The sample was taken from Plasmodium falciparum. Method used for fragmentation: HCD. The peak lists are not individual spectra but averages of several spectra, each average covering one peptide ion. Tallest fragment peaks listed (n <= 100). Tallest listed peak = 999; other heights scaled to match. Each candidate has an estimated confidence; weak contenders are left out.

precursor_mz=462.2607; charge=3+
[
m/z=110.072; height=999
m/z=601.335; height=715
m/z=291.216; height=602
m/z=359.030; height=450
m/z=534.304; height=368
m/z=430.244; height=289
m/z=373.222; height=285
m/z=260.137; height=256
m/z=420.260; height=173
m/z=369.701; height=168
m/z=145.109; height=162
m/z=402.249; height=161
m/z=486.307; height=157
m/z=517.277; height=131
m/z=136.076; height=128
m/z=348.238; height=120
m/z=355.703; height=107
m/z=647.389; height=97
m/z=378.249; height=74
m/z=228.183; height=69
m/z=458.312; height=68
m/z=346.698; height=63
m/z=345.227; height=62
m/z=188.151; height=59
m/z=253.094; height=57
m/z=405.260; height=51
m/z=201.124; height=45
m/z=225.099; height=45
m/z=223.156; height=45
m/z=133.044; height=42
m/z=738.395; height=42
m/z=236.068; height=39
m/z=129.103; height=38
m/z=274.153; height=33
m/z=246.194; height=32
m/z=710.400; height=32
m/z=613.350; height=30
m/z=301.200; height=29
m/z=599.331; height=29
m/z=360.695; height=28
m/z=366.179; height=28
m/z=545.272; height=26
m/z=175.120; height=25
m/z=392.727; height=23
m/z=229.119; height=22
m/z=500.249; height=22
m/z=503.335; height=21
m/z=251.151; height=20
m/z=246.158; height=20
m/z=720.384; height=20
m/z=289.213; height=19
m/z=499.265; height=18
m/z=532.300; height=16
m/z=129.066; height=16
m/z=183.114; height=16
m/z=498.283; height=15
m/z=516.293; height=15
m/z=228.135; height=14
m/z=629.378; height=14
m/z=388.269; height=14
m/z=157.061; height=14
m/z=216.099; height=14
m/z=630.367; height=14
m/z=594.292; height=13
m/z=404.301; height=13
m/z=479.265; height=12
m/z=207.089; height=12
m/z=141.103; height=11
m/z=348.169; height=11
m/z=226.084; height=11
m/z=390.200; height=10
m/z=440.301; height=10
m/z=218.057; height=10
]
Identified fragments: 291.216 [y1], 420.260 [y2], 534.304 [y3], 647.389 [y4], 392.727 [y5^2+], 260.137 [b1], 373.222 [b2], 486.307 [b3], 601.335 [b4], 738.395 [b5], 369.701 [b5^2+], 402.249 [y2-H2O], 516.293 [y3-H2O], 517.277 [y3-NH3], 629.378 [y4-H2O], 630.367 [y4-NH3], 720.384 [b5-H2O], 360.695 [b5-H2O^2+], 345.227 [a2], 458.312 [a3], 710.400 [a5], 201.124 [int(ID-CO)], 223.156 [int(HI-CO)], 225.099 [int(DH-CO)], 228.135 [int(IN)], 229.119 [int(ID)], 251.151 [int(HI)], 253.094 [int(DH)], 366.179 [int(IDH)], 479.265 [int(LIDH)], 110.072 [imm H], 145.109 [intact tag]
Proposed sequence: (itraq4)-DLIDHINEK(itraq4), 0.99
Modifications: an iTRAQ 4-plex tag on the N-terminus and an iTRAQ 4-plex tag on K9
Matched intensity: 71%
Bonds covered: 8 of 8
Stretches of unproven order: none